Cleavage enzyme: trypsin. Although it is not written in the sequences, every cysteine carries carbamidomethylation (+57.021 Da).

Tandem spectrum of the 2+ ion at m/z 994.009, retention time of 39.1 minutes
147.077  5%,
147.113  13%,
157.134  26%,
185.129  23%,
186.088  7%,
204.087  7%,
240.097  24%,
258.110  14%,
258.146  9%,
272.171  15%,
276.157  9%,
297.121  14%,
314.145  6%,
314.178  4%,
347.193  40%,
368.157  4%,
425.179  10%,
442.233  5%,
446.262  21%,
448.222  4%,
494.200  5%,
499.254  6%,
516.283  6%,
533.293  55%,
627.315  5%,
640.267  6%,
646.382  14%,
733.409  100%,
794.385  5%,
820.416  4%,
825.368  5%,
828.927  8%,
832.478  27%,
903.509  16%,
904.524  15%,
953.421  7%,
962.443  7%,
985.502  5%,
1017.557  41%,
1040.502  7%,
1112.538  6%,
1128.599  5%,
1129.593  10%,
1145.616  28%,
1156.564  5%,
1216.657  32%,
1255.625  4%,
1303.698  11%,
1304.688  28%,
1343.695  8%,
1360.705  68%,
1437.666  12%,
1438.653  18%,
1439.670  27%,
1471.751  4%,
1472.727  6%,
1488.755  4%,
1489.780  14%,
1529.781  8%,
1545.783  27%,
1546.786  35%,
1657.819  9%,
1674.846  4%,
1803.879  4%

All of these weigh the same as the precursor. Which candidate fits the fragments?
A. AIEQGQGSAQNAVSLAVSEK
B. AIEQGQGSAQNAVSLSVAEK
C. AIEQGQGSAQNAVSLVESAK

(B)
Matching b and y ions: 18 for A, 20 for B and 17 for C.

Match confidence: 99%
Ions assigned: y7 (733.409), y14 (1360.705), y5 (533.293), y10 (1017.557), y3 (347.193), y16 isotope (1546.786), y12 (1216.657), y11 (1145.616), y16 (1545.783), y8 (832.478), a2 (157.134), internal EQ-H2O (240.097), b2 (185.129), y4 (446.262), y9 (903.509), y6 (646.382), internal EQ (258.110), y1 (147.113), y13 (1303.698), y2 (276.157), y2-H2O (258.146), y14-NH3 (1343.695), internal QG (186.088), b10-NH3 (953.421), b5 (499.254), internal QGQ (314.145), b4 (442.233), y11-NH3 (1128.599), b9-NH3 (825.368), p-NH3²⁺ (985.502), b6 (627.315), y15-NH3 (1471.751), y15 (1488.755)